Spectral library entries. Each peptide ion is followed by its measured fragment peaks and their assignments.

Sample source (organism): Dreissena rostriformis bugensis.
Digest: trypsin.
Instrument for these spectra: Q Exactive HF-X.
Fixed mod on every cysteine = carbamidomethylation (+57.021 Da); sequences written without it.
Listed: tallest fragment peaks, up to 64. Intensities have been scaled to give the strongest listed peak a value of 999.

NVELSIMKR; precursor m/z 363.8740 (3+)
* 102.055 = 176 (imm E)
* 104.053 = 156 (imm M)
* 110.071 = 155
* 120.081 = 774
* 127.087 = 318
* 129.102 = 473
* 130.086 = 100
* 136.075 = 273
* 141.102 = 214
* 144.077 = 68
* 147.112 = 212
* 152.070 = 107
* 158.092 = 107 (y(1)-NH3)
* 169.097 = 202
* 170.060 = 266
* 172.071 = 62
* 173.128 = 312 (internal LS-CO)
* 175.119 = 597 (y(1))
* 185.165 = 65
* 186.123 = 617 (a(2))
* 197.092 = 129 (b(2)-NH3)
* 197.129 = 287
* 201.124 = 224 (internal LS)
* 204.133 = 101
* 207.112 = 81
* 212.013 = 68
* 214.730 = 85
* 215.139 = 516
* 217.630 = 82 (y(3)(2+))
* 225.123 = 76
* 246.182 = 61
* 251.150 = 63
* 260.142 = 76 (internal MK)
* 274.172 = 114 (y(4)(2+))
* 276.166 = 65
* 286.187 = 98 (y(2)-NH3)
* 288.203 = 88
* 303.214 = 418 (y(2))
* 309.108 = 168
* 312.156 = 93
* 317.688 = 318 (y(5)(2+))
* 329.189 = 323
* 345.176 = 85
* 352.523 = 116
* 374.229 = 151 (y(6)(2+))
* 379.227 = 83
* 394.195 = 74
* 410.325 = 75
* 417.232 = 147
* 418.225 = 72
* 420.739 = 64
* 429.746 = 284 (y(7)-H2O(2+))
* 434.253 = 999 (y(3))
* 491.211 = 109
* 509.220 = 94
* 516.314 = 87
* 547.338 = 353 (y(4))
* 552.299 = 62
* 555.384 = 87
* 558.331 = 62
* 615.382 = 101
* 617.344 = 69 (y(5)-NH3)
* 634.368 = 929 (y(5))
* 747.448 = 165 (y(6))
Confidence: 99%

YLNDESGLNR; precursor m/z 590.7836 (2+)
* 101.072 = 57
* 102.055 = 46 (imm E)
* 104.053 = 35
* 110.072 = 100
* 120.081 = 65
* 129.102 = 339
* 130.087 = 96
* 136.076 = 999 (imm Y)
* 147.113 = 95
* 157.097 = 48
* 158.093 = 48 (y(1)-NH3)
* 173.129 = 77
* 175.106 = 45
* 175.121 = 148 (y(1))
* 181.061 = 48
* 181.097 = 211
* 183.112 = 35
* 185.093 = 46
* 186.088 = 67
* 187.145 = 34
* 201.123 = 62
* 202.084 = 31 (internal ND-CO)
* 203.103 = 64
* 212.103 = 34
* 213.124 = 36
* 213.774 = 33
* 217.082 = 119 (internal ES)
* 230.078 = 46 (internal ND)
* 234.145 = 35
* 237.124 = 32
* 245.077 = 80 (internal DE)
* 249.160 = 411 (a(2))
* 275.102 = 52
* 276.167 = 33
* 277.154 = 74 (b(2))
* 292.129 = 113
* 389.250 = 46
* 459.270 = 63 (y(4))
* 488.322 = 40
* 500.286 = 53
* 546.302 = 170 (y(5))
* 550.263 = 53
* 573.277 = 36
* 657.329 = 36 (y(6)-H2O)
* 660.408 = 90
* 675.342 = 163 (y(6))
* 713.328 = 57
* 716.405 = 33
* 743.427 = 49
* 761.453 = 169
* 764.363 = 37
* 790.371 = 109 (y(7))
* 814.378 = 62
* 845.484 = 41
* 871.495 = 49
* 872.497 = 60
* 879.389 = 34
* 887.385 = 86 (y(8)-NH3)
* 889.510 = 340
* 904.411 = 386 (y(8))
* 977.436 = 64
* 980.445 = 56
* 1000.537 = 53
* 1017.492 = 56 (y(9))
Confidence: 99%

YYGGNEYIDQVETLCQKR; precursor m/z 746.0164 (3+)
* 105.066 = 253
* 120.081 = 46
* 129.102 = 76
* 131.081 = 49
* 136.076 = 424 (imm Y)
* 147.113 = 43
* 175.119 = 83 (y(1))
* 183.149 = 574
* 199.108 = 30
* 211.144 = 133
* 213.033 = 105
* 214.155 = 43
* 220.075 = 109
* 242.148 = 25
* 244.093 = 34
* 248.070 = 421
* 254.115 = 85
* 274.120 = 54
* 280.164 = 29
* 298.175 = 28
* 299.139 = 222 (a(2))
* 345.122 = 118
* 371.174 = 34
* 430.211 = 76
* 458.207 = 83
* 476.178 = 26
* 518.270 = 288
* 521.199 = 29
* 522.292 = 37
* 591.302 = 43 (y(4))
* 592.270 = 35
* 620.263 = 51
* 643.295 = 63
* 704.389 = 29 (y(5))
* 737.405 = 62
* 737.902 = 125
* 738.380 = 137
* 772.345 = 31
* 790.358 = 74
* 805.435 = 59 (y(6))
* 837.440 = 66
* 871.401 = 28
* 875.493 = 65
* 879.359 = 77
* 889.424 = 63 (y(14)-H2O(2+))
* 934.476 = 117 (y(7))
* 938.479 = 55
* 955.448 = 32 (y(16)(2+))
* 955.954 = 48 (y(16)(2+) iso1)
* 992.459 = 27
* 1000.488 = 31
* 1017.536 = 30
* 1018.518 = 26
* 1033.542 = 48 (y(8))
* 1035.534 = 999
* 1103.598 = 37
* 1106.487 = 44
* 1148.611 = 44
* 1161.594 = 39 (y(9))
* 1219.558 = 52
* 1245.670 = 361
* 1250.676 = 45
* 1251.660 = 27
* 1276.628 = 92 (y(10))
Confidence: 99%

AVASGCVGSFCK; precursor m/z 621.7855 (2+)
* 101.072 = 139
* 104.053 = 122
* 110.072 = 451
* 120.081 = 192 (imm F)
* 129.102 = 488 (y(1)-H2O)
* 130.086 = 111 (y(1)-NH3)
* 133.043 = 109 (imm C(cam))
* 136.076 = 304
* 143.118 = 605 (a(2))
* 147.113 = 295 (y(1))
* 158.093 = 105
* 159.077 = 90
* 167.093 = 108
* 171.113 = 423 (b(2))
* 173.092 = 101
* 175.119 = 596
* 187.144 = 99
* 195.088 = 96
* 197.129 = 89
* 201.124 = 158
* 209.140 = 113
* 213.087 = 163
* 228.135 = 82
* 229.119 = 111
* 242.151 = 115 (b(3))
* 243.109 = 124
* 246.181 = 230
* 261.124 = 85
* 271.176 = 82
* 281.136 = 500
* 288.203 = 218
* 299.172 = 84
* 307.145 = 132 (y(2))
* 308.173 = 82
* 309.131 = 596
* 344.129 = 254
* 361.208 = 114
* 376.186 = 301
* 380.205 = 340
* 408.198 = 212
* 437.201 = 94
* 451.243 = 81
* 479.236 = 99
* 522.301 = 130
* 535.810 = 89
* 598.264 = 299 (y(5))
* 607.295 = 82
* 635.388 = 133
* 687.331 = 82
* 697.331 = 140 (y(6))
* 763.449 = 284
* 801.432 = 132
* 834.484 = 999
* 836.465 = 89
* 886.468 = 84
* 900.468 = 99
* 914.385 = 134 (y(8))
* 933.550 = 496
* 999.504 = 85
* 1000.487 = 184
* 1001.414 = 144 (y(9))
* 1002.432 = 89
* 1015.523 = 182
* 1072.457 = 213 (y(10))
Confidence: 99%